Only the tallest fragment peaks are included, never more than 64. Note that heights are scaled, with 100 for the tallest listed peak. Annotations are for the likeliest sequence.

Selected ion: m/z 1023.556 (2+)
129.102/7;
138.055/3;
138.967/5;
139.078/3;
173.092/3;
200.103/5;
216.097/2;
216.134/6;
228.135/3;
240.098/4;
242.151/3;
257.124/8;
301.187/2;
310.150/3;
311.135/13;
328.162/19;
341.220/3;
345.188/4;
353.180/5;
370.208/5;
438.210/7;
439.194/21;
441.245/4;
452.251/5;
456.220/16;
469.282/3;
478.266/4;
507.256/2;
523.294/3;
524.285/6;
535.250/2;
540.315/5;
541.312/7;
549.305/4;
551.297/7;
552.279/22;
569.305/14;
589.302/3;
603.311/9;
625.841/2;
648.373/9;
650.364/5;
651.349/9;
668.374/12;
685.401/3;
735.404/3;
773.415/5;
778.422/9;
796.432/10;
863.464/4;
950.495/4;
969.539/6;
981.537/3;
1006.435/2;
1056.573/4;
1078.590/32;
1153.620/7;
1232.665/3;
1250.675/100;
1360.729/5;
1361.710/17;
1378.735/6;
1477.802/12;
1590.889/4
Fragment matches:
173.092	y2
301.187	y3
603.311	y6
773.415	y8
969.539	y10
1056.573	y11
1153.620	y12
1250.675	y13
625.841	y13++
1378.735	y14
1477.802	y15
1590.889	y16
200.103	b2
328.162	b3
456.220	b4
569.305	b5
668.374	b6
796.432	b7
370.208	y4-H2O
1232.665	y13-H2O
1360.729	y14-H2O
1361.710	y14-NH3
310.150	b3-H2O
311.135	b3-NH3
438.210	b4-H2O
439.194	b4-NH3
551.297	b5-H2O
552.279	b5-NH3
650.364	b6-H2O
651.349	b6-NH3
778.422	b7-H2O
541.312	a5
216.097	internal-SQ
216.134	internal-SK
228.135	internal-VQ
242.151	internal-QI
257.124	internal-QQ
341.220	internal-QIV
441.245	internal-AQQI
452.251	internal-PSPVA
478.266	internal-PPSPV
549.305	internal-PPSPVA
Possible peptides: {"QAQQIVQPPSPVAVSQSKPG": "confident, 99%"}
PTMs: none | Chemical formula: C89H148N26O29 | Calculated mass: 2045.0906 Da | Bond coverage: 13 of 19 | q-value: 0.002 | Order not shown by the fragments: Q1-A2, P11-V12, A13-V14, S15-S17, P19-G20

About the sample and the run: Recorded for this sample: strain: H9c2. The digestion used trypsin. Note that fragmentation was by HCD.